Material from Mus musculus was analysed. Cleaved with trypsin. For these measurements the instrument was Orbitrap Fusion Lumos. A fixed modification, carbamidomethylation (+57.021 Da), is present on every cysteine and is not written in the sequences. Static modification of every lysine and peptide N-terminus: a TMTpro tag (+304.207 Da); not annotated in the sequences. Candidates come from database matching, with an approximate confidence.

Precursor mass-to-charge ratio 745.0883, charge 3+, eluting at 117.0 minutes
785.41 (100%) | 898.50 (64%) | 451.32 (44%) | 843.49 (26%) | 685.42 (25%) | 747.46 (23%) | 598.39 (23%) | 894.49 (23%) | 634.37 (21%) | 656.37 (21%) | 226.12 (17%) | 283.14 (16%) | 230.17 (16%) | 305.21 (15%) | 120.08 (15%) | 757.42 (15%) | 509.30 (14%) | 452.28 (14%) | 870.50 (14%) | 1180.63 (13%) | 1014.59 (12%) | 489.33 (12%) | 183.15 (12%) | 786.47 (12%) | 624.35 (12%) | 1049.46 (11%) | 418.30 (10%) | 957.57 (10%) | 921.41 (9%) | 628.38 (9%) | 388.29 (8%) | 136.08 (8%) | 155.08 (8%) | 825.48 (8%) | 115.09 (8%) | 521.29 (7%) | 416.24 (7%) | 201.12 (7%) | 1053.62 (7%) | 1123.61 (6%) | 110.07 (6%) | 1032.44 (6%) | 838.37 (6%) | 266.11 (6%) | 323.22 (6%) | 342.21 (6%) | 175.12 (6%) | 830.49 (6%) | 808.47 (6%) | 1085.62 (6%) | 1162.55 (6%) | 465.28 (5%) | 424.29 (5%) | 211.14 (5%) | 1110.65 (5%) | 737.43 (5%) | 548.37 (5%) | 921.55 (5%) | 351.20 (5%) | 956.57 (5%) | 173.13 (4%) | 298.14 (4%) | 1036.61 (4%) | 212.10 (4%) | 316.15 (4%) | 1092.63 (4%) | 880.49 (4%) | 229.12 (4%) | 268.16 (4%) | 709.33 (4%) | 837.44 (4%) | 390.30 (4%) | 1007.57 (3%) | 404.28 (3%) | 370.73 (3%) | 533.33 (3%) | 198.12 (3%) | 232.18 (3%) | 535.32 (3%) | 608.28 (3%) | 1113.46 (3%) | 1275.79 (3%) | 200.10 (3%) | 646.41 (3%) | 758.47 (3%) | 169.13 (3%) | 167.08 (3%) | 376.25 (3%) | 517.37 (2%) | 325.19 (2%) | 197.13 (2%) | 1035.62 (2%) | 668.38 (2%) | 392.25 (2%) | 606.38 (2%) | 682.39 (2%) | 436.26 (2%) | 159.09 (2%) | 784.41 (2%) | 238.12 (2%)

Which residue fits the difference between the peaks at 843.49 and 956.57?
The peaks are 113.08 apart, matching leucine or isoleucine (L/I) with residue mass 113.08.

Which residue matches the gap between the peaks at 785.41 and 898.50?
Difference 113.09, in line with leucine or isoleucine (L/I) (residue mass 113.08).

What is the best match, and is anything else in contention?
FGFELPQGPLGTSFK - near certain

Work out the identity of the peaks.
120.08 -> imm F | 155.08 -> internal GP | 183.15 -> internal LP-28 | 198.12 -> internal PQ-28 | 211.14 -> internal LP | 226.12 -> internal PQ | 268.16 -> internal GPL | 283.14 -> internal PQG | 305.21 -> intact tag | 325.19 -> internal GPLG | 424.29 -> a1 | 451.32 -> y1 | 452.28 -> b1 | 509.30 -> b2 | 598.39 -> y2 | 628.38 -> a3 | 656.37 -> b3 | 668.38 -> y10^2 | 685.42 -> y3 | 757.42 -> a4 | 785.41 -> b4 | 786.47 -> y4 | 825.48 -> y5-18 | 843.49 -> y5 | 870.50 -> a5 | 880.49 -> b5-18 | 898.50 -> b5 | 956.57 -> y6 | 1035.62 -> y7-18 | 1053.62 -> y7 | 1092.63 -> y8-18 | 1110.65 -> y8 | 1123.61 -> b7 | 1180.63 -> b8
Likely co-fragmented peptide: SELLM(ox)IIQM(ox)ETQSSMR, 3+, precursor 745.04. Ions: 175.12 -> y1 | 521.29 -> b2 | 608.28 -> y5 | 634.37 -> b3 | 709.33 -> y6 | 747.46 -> b4 | 838.37 -> y7 | 894.49 -> b5 | 1007.57 -> b6 | 1113.46 -> y9